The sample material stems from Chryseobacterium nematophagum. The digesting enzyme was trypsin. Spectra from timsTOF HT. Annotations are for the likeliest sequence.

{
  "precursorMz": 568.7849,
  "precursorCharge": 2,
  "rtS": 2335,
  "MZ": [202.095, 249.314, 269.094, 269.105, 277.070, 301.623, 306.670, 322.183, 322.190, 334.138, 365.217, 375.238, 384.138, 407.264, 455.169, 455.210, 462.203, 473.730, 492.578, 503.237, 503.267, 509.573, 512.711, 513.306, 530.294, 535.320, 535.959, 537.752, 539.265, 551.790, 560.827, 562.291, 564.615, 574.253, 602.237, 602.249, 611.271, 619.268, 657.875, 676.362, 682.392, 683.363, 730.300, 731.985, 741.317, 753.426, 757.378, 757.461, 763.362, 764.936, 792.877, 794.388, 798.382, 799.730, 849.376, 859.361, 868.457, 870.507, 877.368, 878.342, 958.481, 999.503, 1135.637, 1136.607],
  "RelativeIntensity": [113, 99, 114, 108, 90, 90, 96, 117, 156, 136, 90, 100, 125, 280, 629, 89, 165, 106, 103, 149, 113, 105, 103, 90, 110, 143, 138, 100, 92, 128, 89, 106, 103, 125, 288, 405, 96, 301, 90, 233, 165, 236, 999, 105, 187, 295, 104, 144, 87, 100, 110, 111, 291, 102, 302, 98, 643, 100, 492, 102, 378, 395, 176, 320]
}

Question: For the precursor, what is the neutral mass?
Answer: 1135.555 Da, which is the difference m/z − 1.00728 multiplied by 2.

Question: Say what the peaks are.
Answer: y3 407.264 | y4 535.320 | y5 682.392 | y6 753.426 | y7 868.457 | y8 999.503 | b2 269.105 | b3 384.138 | b4 455.169 | b5 602.237 | b5^2 301.623 | b6 730.300 | b7 877.368 | b7-H2O 859.361 | a7 849.376 | DAF internal 334.138

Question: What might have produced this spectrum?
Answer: HMDAFQFIK 0.99

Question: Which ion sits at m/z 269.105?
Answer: The ion b2 accounts for m/z 269.105: the first 2 residues (HM), charge 1+.

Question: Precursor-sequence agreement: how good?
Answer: That is an error of +6.0 ppm, since the calculated m/z is 568.7815.

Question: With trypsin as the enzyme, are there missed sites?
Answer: Zero missed sites.